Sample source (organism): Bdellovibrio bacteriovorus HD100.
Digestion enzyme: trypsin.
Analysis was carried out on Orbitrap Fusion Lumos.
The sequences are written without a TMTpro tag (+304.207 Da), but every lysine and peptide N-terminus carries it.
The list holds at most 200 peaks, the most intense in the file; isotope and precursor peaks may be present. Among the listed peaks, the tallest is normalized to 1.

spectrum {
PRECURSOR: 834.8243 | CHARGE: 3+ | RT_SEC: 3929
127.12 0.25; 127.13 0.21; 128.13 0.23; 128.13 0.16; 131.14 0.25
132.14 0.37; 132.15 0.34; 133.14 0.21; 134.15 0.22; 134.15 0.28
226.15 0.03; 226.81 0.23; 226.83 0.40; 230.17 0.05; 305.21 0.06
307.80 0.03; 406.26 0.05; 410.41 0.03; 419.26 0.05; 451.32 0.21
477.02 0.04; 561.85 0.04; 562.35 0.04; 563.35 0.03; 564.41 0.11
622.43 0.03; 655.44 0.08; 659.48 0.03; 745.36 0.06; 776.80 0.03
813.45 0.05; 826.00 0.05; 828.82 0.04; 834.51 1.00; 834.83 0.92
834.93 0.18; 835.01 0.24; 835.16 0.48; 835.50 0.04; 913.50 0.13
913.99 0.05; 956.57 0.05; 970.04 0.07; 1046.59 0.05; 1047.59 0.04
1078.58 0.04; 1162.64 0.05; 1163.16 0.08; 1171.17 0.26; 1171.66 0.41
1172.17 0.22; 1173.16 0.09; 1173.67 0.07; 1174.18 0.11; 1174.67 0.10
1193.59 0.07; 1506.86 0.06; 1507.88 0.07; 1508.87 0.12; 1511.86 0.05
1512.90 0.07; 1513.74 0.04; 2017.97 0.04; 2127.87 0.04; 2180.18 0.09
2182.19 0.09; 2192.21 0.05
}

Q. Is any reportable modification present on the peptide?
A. No.

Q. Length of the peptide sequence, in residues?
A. It has 15 residues.

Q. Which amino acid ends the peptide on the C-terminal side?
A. Lysine, K.

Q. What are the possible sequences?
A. TNAGTSLEDKEAILK
How sure: 0.99

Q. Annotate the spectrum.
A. 451.32 [y1], 564.41 [y2], 655.44 [y6++], 956.57 [y12++], 406.26 [b1], 1078.58 [b8], 1193.59 [b9], 813.45 [b10++], 913.50 [b12++], 970.04 [b13++], 828.82 [precursor-H2O+++], 834.83 [precursor+++], 305.21 [tag ion], 127.12 [reporter ion], 127.13 [reporter ion], 128.13 [reporter ion], 128.13 [reporter ion], 131.14 [reporter ion], 132.14 [reporter ion], 132.15 [reporter ion], 133.14 [reporter ion], 134.15 [reporter ion], 134.15 [reporter ion], 835.16 [precursor+++ iso1], 913.99 [b12++ iso1]

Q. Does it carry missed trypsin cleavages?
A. 1, after K10.